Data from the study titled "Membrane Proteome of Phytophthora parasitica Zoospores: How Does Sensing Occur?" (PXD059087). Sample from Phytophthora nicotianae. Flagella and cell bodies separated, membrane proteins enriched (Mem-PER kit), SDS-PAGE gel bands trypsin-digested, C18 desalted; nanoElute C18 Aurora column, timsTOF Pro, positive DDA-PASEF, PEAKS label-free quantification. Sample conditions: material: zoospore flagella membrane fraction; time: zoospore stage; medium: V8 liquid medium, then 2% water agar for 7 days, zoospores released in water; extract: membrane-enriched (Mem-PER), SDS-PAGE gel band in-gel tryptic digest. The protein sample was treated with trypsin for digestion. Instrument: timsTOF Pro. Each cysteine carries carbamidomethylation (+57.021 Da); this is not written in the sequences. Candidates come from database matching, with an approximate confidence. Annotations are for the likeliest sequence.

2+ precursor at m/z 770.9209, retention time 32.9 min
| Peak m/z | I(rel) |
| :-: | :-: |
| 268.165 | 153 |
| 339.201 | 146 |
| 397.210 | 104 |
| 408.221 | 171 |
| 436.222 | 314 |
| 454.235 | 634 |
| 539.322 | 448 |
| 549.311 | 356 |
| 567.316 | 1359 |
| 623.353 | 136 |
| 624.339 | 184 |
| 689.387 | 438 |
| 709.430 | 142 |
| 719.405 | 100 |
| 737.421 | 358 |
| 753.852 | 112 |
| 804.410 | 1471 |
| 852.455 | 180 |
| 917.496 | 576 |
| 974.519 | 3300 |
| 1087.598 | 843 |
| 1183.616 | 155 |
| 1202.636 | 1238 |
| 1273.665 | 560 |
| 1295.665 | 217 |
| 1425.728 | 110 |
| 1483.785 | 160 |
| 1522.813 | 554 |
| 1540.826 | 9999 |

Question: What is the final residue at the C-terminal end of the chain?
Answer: K, that is, lysine.

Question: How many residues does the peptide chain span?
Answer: Number of residues: 15.

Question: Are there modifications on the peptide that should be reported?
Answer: No.

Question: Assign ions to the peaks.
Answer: 268.165 (b3), 339.201 (b4), 397.210 (internal-PLAD), 436.222 (b5-H2O), 454.235 (b5), 539.322 (a6), 549.311 (b6-H2O), 567.316 (b6), 624.339 (b7), 689.387 (y6), 709.430 (a8), 719.405 (b8-H2O), 737.421 (b8), 804.410 (y7), 852.455 (b9), 917.496 (y8), 974.519 (y9), 1087.598 (y10), 1202.636 (y11), 1273.665 (y12), 1295.665 (b13), 1483.785 (y14), 1540.826 (prec)

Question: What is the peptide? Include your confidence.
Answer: GPLADIGIDSENLVK (almost certain)

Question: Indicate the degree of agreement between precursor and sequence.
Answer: The mass error is +8.3 ppm, as the calculated m/z is 770.9145.

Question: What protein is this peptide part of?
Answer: DUF445 domain-containing protein (AM587_10002628, A0A0W8CHI8), residues 147 to 161; the same sequence is also encoded elsewhere (other genes: 4).

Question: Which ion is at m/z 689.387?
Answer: mz=689.387; ion=y6; description=the last 6 residues (SENLVK), charge 1+